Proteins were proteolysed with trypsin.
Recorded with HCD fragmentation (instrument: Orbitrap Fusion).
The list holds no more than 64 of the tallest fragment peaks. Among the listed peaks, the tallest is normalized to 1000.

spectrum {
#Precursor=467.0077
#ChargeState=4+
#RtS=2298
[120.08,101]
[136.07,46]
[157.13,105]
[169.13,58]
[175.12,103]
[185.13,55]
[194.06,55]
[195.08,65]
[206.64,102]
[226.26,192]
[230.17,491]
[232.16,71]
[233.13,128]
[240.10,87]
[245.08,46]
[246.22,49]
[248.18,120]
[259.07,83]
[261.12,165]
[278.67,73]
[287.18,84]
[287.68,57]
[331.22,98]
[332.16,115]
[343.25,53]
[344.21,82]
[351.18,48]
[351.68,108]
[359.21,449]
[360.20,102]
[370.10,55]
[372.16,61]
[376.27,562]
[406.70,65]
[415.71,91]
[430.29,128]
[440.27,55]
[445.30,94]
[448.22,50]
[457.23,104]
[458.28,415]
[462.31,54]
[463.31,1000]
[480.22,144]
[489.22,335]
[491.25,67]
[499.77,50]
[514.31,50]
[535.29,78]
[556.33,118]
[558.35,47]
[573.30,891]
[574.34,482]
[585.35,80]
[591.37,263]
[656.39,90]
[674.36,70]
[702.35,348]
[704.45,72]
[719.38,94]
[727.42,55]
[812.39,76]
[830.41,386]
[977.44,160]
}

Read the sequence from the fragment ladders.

The neutral mass calculated from the precursor m/z 467.0077 and charge 4+ is 1864.002 Da.

y ladder, read from the C-terminal end, beginning with water plus a proton (19.018):
y1 376.27: +357.25 = K(+229.16)
y2 463.31: +87.04 = S
y3 591.37: +128.06 = Q
y4 704.45: +113.08 = L/I
Mass difference, last y ion to MH+: 1160.56 = a gap that this step does not resolve

b series, reading in from the N-terminus, initial value a proton (1.007):
b1 359.21: +358.20 = E with the terminal +229.16
b2 458.28: +99.07 = V
b3 573.30: +115.02 = D
b4 702.35: +129.05 = E
b5 830.41: +128.06 = Q
b6 977.44: +147.03 = M(+15.99)

Between the cleavages of b 977.44 and y 704.45, by the precursor mass: 184.13 = tentatively A + L/I, order unknown

Sequence with mass gaps: (+229.16)-EVDEQM(+15.99)[184.13]LQSK(+229.16). Mass does not tell L from I, so L stands for either.

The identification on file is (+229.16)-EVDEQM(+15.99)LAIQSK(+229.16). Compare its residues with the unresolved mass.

Gap 184.13 -> LA (184.121)
Whole peptide: calculated 1864.002 Da, measured 1864.002.

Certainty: 99%
Fragment matches: 157.13: int. LA-CO | 185.13: int. LA | 230.17: whole tag | 232.16: y2 2+ | 233.13: int. M(+15.99)L-CO | 245.08: int. DE | 261.12: int. M(+15.99)L | 287.18: y3-H2O 2+ | 331.22: a1 | 332.16: int. M(+15.99)LA | 344.21: y4-NH3 2+ | 359.21: b1 | 376.27: y1 | 430.29: a2 | 440.27: b2-H2O | 445.30: y2-H2O | 458.28: b2 | 463.31: y2 | 573.30: b3 | 574.34: y3-NH3 | 591.37: y3 | 702.35: b4 | 704.45: y4 | 812.39: b5-H2O | 830.41: b5 | 977.44: b6